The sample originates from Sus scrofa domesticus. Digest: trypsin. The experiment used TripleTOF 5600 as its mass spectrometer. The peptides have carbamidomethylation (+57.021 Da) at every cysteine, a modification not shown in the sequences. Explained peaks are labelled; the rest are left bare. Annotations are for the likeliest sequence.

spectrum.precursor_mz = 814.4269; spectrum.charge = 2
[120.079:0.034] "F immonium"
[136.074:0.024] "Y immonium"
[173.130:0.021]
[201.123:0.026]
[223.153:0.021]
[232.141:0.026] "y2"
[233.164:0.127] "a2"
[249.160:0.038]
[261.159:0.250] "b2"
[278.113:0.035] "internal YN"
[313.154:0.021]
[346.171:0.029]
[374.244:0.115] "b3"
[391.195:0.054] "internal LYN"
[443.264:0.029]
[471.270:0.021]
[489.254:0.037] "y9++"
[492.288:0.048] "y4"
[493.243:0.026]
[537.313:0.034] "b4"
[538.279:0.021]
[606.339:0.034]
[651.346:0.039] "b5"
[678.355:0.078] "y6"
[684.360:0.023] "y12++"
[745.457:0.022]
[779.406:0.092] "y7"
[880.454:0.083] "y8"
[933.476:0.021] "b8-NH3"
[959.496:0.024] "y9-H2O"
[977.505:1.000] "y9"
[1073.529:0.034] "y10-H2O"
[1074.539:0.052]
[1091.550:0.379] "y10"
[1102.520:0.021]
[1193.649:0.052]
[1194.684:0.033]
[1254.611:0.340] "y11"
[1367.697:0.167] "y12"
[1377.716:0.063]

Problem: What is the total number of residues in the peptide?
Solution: It has 14 residues.

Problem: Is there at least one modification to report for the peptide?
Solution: No, nothing to report.

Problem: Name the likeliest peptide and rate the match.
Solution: LFLYNPTTGEFLGR 99%

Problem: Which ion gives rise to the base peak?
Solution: The ion at m/z 977.505 is y9, corresponding to the last 9 residues (PTTGEFLGR), charge 1+.

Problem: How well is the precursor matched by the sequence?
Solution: m/z (calc) = 814.4276; error = -0.8 ppm.